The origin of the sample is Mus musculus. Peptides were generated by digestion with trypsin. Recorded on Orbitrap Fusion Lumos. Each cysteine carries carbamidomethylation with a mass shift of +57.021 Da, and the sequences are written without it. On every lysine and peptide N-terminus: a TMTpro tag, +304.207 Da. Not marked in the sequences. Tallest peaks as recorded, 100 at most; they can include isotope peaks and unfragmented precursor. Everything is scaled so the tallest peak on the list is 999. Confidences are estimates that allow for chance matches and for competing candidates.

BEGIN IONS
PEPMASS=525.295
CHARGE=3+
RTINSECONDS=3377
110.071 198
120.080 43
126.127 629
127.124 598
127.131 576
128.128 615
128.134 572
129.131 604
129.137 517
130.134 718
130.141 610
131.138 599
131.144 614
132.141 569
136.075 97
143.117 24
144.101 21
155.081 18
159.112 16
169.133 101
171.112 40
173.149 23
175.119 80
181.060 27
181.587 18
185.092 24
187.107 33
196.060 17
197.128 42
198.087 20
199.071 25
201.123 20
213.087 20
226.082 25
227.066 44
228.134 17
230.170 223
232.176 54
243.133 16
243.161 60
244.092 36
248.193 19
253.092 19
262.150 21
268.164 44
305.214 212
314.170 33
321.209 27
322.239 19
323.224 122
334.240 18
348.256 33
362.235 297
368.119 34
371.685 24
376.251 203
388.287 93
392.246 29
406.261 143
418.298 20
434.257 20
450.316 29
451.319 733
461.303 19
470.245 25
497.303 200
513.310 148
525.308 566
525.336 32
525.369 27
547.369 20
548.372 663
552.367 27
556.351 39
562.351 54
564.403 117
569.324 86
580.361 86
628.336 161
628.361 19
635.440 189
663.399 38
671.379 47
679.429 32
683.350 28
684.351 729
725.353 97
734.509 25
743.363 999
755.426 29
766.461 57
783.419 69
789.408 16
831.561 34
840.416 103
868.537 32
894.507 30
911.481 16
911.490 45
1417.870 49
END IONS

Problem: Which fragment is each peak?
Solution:
- y1+ +K, 451.319
- y2+ +P, 548.372
- y3+ +D, 663.399
- b1+ +T, 406.261
- b2+ +Y, 569.324
- b3+ +D, 684.351
- b4+ +V, 783.419
- b5+ +Q, 911.481
- a4+, 755.426
- imm(Y), 136.075
- intact tag, 305.214
- reporter, 126.127
- reporter, 127.124
- reporter, 127.131
- reporter, 128.128
- reporter, 128.134
- reporter, 129.131
- reporter, 129.137
- reporter, 130.134
- reporter, 130.141
- reporter, 131.138
- reporter, 131.144
- reporter, 132.141

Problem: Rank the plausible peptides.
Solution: TYDVQDPK, probability 0.99

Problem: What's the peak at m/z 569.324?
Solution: m/z 569.324 = b2+; the first 2 residues (TY), charge 1+.

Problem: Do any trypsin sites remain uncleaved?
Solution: No site was missed.

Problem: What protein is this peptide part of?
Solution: Protein odr-4 homolog (Odr4, Q4PJX1), residues 151 to 158.